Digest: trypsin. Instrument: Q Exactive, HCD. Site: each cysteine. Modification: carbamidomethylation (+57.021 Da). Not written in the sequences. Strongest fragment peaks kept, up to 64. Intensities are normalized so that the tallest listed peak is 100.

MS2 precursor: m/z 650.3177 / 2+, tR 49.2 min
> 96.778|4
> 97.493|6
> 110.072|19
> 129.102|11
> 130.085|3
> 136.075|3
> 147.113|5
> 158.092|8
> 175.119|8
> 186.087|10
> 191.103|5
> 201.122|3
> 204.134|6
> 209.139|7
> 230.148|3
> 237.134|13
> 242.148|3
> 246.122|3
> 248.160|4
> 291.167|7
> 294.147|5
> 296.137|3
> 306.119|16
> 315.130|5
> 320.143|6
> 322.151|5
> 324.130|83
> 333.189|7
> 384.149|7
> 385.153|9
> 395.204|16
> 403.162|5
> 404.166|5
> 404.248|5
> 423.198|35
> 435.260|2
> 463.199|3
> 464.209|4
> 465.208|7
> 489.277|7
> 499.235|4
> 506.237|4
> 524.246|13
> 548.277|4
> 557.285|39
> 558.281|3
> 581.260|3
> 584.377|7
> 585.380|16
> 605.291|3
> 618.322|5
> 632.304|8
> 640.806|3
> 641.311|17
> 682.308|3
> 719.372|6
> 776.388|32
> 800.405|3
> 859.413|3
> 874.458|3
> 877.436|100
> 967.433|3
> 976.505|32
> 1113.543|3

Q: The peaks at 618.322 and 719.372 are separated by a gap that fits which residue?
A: The residue matching the gap of 101.050 is threonine (T), residue mass 101.048.

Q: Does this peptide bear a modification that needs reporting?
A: The answer is no.

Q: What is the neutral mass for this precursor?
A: It comes to 1298.621 Da, via (m/z − 1.00728) × 2.

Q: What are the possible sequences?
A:
1. GEHVTGTEGVSAR	0.99

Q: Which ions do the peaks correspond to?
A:
m/z 877.436: y9
m/z 324.130: b3
m/z 557.285: y11++
m/z 423.198: b4
m/z 976.505: y10
m/z 776.388: y8
m/z 110.072: immonium H
m/z 641.311: parent-H2O++
m/z 306.119: b3-H2O
m/z 395.204: a4
m/z 524.246: b5
m/z 237.134: int HV
m/z 175.119: y1
m/z 158.092: y1-NH3
m/z 489.277: y5
m/z 333.189: y3
m/z 209.139: int HV-CO
m/z 719.372: y7
m/z 618.322: y6
m/z 548.277: y11-H2O++
m/z 506.237: b5-H2O
m/z 296.137: a3
m/z 201.122: int VT
m/z 682.308: b7